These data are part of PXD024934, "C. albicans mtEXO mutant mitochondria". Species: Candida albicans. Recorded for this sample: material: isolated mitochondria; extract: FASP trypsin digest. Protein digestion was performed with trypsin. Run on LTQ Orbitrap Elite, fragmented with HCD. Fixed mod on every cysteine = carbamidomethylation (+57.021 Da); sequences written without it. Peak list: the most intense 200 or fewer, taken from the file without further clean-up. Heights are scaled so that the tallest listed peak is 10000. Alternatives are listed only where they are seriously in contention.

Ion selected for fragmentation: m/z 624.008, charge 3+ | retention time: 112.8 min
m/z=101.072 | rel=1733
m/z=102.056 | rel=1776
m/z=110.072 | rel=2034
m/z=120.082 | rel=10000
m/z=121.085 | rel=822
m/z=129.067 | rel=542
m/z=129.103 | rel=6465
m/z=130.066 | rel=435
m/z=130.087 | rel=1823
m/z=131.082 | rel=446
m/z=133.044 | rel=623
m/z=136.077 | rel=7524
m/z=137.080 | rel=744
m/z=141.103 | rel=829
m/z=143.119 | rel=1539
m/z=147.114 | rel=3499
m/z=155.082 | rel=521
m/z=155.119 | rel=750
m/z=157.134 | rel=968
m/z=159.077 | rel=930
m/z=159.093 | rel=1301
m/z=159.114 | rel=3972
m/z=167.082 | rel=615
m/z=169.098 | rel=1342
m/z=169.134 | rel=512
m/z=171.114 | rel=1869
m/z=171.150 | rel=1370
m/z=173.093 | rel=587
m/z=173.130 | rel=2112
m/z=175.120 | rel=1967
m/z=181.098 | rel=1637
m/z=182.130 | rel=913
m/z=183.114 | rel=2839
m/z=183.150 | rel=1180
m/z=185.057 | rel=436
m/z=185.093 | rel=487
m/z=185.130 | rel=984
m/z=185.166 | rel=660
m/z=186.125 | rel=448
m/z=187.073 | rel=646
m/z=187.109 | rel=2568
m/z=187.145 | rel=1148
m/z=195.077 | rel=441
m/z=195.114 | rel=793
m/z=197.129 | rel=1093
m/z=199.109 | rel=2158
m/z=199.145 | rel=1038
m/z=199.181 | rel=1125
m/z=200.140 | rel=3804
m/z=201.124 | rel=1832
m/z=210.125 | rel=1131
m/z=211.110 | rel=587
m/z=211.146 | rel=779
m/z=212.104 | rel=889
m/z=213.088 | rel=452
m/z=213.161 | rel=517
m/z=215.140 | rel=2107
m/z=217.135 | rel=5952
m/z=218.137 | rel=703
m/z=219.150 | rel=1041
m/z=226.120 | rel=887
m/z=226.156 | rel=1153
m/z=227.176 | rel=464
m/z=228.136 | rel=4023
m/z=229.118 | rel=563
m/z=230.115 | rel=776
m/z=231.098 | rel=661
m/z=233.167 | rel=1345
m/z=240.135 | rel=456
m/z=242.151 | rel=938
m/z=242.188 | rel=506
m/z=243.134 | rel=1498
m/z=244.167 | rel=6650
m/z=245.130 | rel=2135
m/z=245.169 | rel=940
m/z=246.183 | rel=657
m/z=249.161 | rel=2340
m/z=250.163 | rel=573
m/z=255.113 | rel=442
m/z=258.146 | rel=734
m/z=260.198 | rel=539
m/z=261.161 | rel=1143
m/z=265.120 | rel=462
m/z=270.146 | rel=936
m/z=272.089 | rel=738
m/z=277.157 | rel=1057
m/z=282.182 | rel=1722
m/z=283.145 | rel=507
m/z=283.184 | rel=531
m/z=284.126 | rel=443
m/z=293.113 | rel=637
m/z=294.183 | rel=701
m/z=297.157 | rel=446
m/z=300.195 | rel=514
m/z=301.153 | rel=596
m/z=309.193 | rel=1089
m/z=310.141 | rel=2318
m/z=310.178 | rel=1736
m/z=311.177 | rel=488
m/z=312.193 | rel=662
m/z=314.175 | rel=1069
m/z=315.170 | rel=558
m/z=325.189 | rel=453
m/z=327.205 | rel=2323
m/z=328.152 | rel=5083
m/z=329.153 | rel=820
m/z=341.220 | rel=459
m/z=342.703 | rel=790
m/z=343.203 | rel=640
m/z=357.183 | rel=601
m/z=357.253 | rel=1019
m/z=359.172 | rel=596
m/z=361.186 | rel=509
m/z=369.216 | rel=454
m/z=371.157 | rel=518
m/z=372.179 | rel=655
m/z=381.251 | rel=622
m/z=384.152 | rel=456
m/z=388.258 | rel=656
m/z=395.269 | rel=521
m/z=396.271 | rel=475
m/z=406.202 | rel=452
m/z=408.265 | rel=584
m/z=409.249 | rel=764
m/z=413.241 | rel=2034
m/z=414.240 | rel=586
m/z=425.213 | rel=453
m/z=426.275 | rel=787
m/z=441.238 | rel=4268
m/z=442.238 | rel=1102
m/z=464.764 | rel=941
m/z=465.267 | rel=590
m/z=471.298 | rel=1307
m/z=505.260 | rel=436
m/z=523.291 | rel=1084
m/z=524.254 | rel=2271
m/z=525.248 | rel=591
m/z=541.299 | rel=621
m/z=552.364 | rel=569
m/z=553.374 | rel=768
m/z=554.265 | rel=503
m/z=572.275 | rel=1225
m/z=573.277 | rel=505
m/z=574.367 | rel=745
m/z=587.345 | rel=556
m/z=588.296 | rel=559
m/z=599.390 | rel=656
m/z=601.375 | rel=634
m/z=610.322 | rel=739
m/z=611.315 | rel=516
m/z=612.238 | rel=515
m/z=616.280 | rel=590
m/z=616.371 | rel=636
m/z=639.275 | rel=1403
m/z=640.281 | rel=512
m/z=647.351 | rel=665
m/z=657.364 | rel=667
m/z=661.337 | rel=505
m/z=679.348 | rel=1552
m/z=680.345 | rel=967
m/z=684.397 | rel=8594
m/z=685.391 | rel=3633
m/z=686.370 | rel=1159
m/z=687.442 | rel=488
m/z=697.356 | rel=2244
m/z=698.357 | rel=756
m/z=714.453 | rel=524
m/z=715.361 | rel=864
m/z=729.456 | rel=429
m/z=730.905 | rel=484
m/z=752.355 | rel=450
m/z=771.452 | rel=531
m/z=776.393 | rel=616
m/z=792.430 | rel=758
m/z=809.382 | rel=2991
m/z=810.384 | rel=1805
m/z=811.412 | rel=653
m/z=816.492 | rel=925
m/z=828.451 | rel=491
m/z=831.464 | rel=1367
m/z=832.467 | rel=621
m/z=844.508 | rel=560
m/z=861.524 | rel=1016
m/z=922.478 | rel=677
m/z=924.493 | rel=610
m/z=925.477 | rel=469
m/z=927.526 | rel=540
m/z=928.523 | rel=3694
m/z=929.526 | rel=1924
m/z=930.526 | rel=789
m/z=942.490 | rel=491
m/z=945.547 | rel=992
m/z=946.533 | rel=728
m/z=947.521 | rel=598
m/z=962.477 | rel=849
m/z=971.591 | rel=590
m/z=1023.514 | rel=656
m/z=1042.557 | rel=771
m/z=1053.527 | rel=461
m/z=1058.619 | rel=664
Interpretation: QVVVDSSLNPFPTEIPK
Estimated probability: 99%
Alternative assignments: nothing close
PTMs: none; Formula: C85H136N20O27; Monoisotopic mass: 1868.9884 Da; Bonds covered: 13 of 16; Protein: Altered inheritance of mitochondria protein 18, mitochondrial (CAALFM_C307940WA, A0A1D8PKW5); Residues: 30-46; Neutral mass: 1869.002 Da; Residues the ladder does not order: Q1-V2, T13-E14
Fragment annotation: 147.114 = y1; 244.167 = y2; 357.253 = y3; 587.345 = y5; 684.397 = y6; 342.703 = y6^2; 831.464 = y7; 928.523 = y8; 464.764 = y8^2; 1042.557 = y9; 228.136 = b2; 327.205 = b3; 426.275 = b4; 541.299 = b5; 715.361 = b7; 828.451 = b8; 942.490 = b9; 129.103 = y1-H2O; 130.087 = y1-NH3; 226.156 = y2-H2O; 210.125 = b2-H2O; 211.110 = b2-NH3; 309.193 = b3-H2O; 310.178 = b3-NH3; 408.265 = b4-H2O; 409.249 = b4-NH3; 523.291 = b5-H2O; 610.322 = b6-H2O; 611.315 = b6-NH3; 697.356 = b7-H2O; 924.493 = b9-H2O; 925.477 = b9-NH3; 101.072 = a1; 200.140 = a2; 297.157 = int. SLN-H2O; 310.141 = int. PTE-H2O; 314.175 = int. VVD; 315.170 = int. SLN; 325.189 = int. LNP; 328.152 = int. PTE; 359.172 = int. NPF; 413.241 = int. VVVD; 441.238 = int. PTEI; 572.275 = int. PFPTE; 102.056 = immonium E; 120.082 = immonium F; 121.085 = immonium F+i; 245.169 = y2+i; 329.153 = int. PTE+i; 343.203 = y6^2+i; 442.238 = int. PTEI+i; 465.267 = y8^2+i; 573.277 = int. PFPTE+i; 698.357 = b7-H2O+i; 832.467 = y7+i; 929.526 = y8+i; 930.526 = y8+2i
Probably co-isolated: KLPTIYQTLGLDYGER [z=3] - 175.120 = y1; 242.188 = b2; 361.186 = y3; 553.374 = b5; 639.275 = y5; 809.382 = y7; 945.547 = b8; 1023.514 = y9